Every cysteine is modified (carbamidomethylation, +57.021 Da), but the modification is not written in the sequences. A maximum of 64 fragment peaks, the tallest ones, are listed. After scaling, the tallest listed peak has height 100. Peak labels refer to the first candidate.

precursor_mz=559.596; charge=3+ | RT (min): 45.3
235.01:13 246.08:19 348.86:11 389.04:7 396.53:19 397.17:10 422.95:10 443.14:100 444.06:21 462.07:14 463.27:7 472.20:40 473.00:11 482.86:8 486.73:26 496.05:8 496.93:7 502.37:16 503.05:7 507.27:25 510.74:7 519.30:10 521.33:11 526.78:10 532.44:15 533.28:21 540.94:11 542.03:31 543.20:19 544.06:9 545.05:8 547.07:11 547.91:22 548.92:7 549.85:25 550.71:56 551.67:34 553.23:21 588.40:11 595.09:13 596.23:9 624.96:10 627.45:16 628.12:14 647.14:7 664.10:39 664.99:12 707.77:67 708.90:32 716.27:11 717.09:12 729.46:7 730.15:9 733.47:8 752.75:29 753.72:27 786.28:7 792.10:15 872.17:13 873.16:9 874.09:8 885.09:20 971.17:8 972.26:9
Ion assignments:
y2 +AR 246.08
y4 +TD 462.07
y5 +Y 624.96
y7 +PY 885.09
y7^2 443.14
y8^2 +K 507.27
y10^2 +QL 628.12
y11^2 +C 707.77
y11^3 472.20
y12^3 +F 521.33
b3 +DFC 422.95
b5 +QL 664.10
b6 +K 792.10
b6^2 396.53
b8^2 +PY 526.78
b11^2 +YTD 716.27
b5-NH3 647.14
a2 235.01
b5+i 664.99
Peptide candidates:
1. DFCQLKPYYTDAR (99%)
Chemical formula: C75H109N19O23S
Calculated monoisotopic mass: 1675.7664 Da
Bonds covered: 8 of 12
Residues whose order the peaks leave open: Q4-L5, P7-Y8, T10-D11, A12-R13

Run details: Proteins were digested with trypsin. The fragments were produced by CID. Low-resolution MS/MS; allow 0.5 m/z on fragment masses.